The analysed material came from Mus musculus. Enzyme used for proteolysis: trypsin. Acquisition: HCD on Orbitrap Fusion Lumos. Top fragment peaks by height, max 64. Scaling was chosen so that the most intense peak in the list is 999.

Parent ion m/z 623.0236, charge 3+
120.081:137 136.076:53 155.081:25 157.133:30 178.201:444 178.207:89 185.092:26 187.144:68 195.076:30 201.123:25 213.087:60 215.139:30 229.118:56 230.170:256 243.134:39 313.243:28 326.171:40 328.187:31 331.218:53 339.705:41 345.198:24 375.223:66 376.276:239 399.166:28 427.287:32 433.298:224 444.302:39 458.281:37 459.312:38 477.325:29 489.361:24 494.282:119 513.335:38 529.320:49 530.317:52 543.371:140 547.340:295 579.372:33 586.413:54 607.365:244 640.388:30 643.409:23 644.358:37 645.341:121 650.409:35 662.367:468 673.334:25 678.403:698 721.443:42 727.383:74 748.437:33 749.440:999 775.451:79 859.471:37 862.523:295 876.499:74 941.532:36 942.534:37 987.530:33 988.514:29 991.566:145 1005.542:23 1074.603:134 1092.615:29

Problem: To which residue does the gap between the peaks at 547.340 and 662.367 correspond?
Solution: They sit 115.027 apart, and that matches aspartate (D) (residue mass 115.027).

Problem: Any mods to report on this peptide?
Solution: Yes - a TMT 6/10/11-plex tag on the N-terminus and a TMT 6/10/11-plex tag on K13.

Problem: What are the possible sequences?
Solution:
1. [+229.1629]-TYLAALETLDNGK[+229.1629]	99%

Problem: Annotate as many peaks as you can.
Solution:
136.08 immonium Y
187.14 internal TL-CO
201.12 internal LD-CO
215.14 internal TL
229.12 internal LD
230.17 cleaved tag
243.13 internal LE
331.22 b1
376.28 y1
433.30 y2
494.28 b2
530.32 y3-NH3
547.34 y3
579.37 a3
607.37 b3
644.36 y4-H2O
645.34 y4-NH3
650.41 a4
662.37 y4
678.40 b4
721.44 a5
749.44 b5
775.45 y5
859.47 y6-NH3
862.52 b6
876.50 y6
987.53 y7-H2O
988.51 y7-NH3
991.57 b7
1005.54 y7
1074.60 b8-H2O
1092.62 b8

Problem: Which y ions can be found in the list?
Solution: y1, y2, y3, y4, y5, y6 and y7.

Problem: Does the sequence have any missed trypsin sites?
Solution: No missed sites.

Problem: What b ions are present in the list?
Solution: b1, b2, b3, b4, b5, b6, b7 and b8.